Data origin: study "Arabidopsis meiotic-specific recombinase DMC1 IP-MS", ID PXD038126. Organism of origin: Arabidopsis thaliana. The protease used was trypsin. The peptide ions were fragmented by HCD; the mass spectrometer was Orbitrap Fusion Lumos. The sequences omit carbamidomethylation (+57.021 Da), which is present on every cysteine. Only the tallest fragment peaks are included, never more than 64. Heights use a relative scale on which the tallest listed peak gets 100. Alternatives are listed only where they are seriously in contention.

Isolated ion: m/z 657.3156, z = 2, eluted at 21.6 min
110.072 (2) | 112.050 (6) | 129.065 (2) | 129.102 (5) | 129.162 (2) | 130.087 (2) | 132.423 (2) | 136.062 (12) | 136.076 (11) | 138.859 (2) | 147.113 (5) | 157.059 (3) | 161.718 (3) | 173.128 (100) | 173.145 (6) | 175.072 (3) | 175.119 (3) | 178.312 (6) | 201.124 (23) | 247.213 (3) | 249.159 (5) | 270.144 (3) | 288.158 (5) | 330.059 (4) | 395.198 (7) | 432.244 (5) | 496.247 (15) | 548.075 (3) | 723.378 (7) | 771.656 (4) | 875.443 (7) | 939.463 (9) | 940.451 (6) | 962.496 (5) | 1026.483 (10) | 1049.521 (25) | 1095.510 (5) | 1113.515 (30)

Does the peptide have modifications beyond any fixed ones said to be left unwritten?
Yep: oxidation on M11.

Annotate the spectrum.
147.113 → y1 +K
395.198 → y3 +TM[Oxidation]
496.247 → y4 +T
723.378 → y6 +NI
1026.483 → y9 +SSE
1113.515 → y10 +S
201.124 → b2 +SI
288.158 → b3 +S
129.102 → y1-H2O
130.087 → y1-NH3
432.244 → y4-CH4SO
1049.521 → y10-CH4SO
1095.510 → y10-H2O
270.144 → b3-H2O
173.128 → a2
175.072 → internal SS

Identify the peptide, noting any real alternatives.
SISSSENITTM[Oxidation]K (secure)

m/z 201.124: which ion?
Identity of m/z 201.124: b2 - the first 2 residues (SI), charge 1+.